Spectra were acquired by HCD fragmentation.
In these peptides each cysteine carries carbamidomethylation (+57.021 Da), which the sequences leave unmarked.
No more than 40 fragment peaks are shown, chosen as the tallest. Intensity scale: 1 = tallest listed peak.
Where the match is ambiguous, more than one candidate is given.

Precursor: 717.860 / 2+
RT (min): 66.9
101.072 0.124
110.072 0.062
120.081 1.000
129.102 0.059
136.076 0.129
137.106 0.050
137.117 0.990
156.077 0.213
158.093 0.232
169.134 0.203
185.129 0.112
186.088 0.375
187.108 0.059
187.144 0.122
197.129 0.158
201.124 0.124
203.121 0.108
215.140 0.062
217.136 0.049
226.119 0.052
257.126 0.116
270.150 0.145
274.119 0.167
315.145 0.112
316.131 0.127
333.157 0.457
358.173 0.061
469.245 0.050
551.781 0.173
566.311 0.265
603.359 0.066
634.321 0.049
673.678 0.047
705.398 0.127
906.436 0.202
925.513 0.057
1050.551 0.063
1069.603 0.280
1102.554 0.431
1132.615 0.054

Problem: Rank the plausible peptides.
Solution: NAFPVSGQLYTTH - 0.99

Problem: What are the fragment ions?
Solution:
101.072,imm. Q
110.072,imm. H
120.081,imm. F
136.076,imm. Y
156.077,y_1
158.093,a_2
169.134,PV-CO internal
186.088,b_2
187.108,VS internal
197.129,PV internal
257.126,y_2
315.145,b_3-H2O
316.131,b_3-NH3
333.157,b_3
358.173,y_3
469.245,PVSGQ internal
551.781,y_10²⁺
634.321,y_5
906.436,y_8
1102.554,y_10

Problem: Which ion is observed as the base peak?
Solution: m/z 120.081 = imm. F; the immonium ion of phenylalanine.

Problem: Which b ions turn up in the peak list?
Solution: b2 and b3.